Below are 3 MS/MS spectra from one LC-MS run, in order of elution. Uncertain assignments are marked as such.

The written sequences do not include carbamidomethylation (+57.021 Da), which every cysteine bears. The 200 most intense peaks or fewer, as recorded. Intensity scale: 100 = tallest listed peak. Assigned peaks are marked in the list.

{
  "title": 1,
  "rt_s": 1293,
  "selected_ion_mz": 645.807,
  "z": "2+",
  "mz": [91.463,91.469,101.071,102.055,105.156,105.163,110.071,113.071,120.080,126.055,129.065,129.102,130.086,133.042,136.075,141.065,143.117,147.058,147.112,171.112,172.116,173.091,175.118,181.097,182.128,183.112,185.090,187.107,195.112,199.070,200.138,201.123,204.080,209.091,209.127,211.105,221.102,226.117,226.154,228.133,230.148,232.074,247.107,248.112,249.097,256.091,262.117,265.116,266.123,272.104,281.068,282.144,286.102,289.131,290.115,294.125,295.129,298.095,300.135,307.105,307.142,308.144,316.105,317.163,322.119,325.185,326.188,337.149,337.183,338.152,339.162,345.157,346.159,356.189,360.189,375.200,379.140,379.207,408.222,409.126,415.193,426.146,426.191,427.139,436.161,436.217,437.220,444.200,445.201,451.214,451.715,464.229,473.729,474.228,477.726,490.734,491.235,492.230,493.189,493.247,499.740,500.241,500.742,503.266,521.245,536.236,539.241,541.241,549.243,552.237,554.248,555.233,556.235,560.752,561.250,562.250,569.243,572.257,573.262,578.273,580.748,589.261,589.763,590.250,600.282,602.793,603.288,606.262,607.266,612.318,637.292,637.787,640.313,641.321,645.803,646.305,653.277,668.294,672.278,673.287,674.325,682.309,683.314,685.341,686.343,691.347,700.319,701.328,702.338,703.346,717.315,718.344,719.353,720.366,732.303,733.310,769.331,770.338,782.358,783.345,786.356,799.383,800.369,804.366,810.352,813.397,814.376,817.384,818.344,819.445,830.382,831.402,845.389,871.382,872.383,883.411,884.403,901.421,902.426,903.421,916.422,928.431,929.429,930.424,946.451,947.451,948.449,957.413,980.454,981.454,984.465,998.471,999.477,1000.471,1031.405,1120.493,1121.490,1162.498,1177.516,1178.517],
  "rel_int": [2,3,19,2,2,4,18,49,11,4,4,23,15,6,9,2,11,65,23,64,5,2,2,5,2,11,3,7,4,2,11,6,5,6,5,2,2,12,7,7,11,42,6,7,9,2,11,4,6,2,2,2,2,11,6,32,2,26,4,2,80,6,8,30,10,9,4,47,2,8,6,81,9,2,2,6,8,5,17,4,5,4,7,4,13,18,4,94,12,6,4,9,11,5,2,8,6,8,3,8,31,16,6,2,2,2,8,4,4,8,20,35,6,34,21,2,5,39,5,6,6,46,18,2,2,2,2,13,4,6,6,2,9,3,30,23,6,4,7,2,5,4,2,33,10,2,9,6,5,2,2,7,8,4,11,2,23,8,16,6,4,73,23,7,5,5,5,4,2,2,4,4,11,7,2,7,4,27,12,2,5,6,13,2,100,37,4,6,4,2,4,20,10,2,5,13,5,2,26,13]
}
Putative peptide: unassigned

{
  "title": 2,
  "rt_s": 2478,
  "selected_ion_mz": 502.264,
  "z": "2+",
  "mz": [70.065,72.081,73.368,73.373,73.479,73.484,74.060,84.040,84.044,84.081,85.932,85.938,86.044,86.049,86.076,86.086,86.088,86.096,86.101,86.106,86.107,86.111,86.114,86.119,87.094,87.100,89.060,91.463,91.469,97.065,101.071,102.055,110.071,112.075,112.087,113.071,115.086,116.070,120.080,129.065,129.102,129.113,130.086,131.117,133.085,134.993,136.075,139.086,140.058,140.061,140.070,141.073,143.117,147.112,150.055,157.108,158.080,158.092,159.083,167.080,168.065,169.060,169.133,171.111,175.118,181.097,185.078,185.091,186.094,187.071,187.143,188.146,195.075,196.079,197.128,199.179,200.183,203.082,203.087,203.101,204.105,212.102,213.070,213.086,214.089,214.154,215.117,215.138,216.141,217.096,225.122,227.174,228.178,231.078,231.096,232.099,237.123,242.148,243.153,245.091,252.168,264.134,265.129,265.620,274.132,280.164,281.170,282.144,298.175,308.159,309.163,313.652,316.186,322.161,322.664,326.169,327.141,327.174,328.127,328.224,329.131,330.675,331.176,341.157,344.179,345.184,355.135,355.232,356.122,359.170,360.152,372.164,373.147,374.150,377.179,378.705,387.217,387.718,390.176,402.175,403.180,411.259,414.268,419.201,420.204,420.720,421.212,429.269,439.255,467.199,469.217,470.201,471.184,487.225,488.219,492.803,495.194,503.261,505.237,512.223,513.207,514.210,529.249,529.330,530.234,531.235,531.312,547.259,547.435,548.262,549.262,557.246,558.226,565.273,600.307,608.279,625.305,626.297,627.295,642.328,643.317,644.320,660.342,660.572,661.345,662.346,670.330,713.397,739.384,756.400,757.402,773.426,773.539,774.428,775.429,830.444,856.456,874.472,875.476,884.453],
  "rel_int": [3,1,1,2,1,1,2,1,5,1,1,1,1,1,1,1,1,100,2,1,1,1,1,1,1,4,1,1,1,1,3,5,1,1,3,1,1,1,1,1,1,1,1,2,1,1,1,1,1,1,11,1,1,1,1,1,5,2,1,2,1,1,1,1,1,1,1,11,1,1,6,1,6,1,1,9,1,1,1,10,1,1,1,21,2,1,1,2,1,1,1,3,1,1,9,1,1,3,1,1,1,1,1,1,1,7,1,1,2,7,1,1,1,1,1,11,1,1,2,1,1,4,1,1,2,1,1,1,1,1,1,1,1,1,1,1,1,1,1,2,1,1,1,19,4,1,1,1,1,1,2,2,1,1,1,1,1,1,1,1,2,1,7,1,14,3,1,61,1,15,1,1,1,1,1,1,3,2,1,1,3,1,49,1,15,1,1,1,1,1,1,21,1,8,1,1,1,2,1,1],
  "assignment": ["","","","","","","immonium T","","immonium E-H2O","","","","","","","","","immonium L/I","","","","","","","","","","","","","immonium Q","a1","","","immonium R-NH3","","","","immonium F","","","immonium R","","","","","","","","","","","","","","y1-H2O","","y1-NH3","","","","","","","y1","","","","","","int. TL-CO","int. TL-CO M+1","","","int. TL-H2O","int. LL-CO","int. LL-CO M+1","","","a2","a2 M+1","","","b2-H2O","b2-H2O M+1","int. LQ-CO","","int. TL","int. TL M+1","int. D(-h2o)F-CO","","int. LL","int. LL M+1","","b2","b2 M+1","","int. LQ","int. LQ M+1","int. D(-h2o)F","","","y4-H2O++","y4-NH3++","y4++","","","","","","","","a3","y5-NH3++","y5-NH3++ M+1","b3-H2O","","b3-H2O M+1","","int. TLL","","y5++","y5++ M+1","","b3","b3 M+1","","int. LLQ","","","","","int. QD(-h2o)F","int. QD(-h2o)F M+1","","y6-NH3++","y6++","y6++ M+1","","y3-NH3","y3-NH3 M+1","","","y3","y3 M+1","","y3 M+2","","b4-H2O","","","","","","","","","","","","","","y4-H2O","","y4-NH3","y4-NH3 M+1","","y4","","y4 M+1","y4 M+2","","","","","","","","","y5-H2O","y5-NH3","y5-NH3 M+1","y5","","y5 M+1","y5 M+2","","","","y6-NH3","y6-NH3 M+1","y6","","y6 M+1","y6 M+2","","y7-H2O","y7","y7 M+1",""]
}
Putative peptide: ETLLQD(-h2o)FR
Match probability: 90%

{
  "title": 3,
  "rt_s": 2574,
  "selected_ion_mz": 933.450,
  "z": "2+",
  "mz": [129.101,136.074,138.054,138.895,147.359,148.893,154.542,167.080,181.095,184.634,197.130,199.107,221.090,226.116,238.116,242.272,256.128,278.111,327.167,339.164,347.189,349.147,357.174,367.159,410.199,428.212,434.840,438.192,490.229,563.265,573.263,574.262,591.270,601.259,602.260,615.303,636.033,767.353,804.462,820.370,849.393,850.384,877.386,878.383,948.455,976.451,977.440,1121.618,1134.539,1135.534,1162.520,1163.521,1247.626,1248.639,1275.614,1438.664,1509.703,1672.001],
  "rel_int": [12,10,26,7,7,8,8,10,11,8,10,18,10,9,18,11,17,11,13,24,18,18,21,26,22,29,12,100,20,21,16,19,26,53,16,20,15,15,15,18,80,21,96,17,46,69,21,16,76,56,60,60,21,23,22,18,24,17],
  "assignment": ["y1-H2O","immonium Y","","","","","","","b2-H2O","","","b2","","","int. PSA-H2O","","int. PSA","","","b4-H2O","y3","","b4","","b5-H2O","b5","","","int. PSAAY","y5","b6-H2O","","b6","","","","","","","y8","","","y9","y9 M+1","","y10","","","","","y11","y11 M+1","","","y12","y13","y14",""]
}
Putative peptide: TPSAAYLWVGT(fo)GASEAEK
Match probability: 80%

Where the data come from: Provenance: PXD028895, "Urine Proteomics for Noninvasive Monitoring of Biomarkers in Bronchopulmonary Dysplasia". Taxon: Homo sapiens. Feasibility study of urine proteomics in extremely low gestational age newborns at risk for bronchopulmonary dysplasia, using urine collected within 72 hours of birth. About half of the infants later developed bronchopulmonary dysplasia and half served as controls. Recorded for this sample: material: urine; time: within 72 hours of birth; extract: MStern Blotting tryptic digest. The protease used was trypsin. Spectra from Q Exactive, fragmentation method HCD.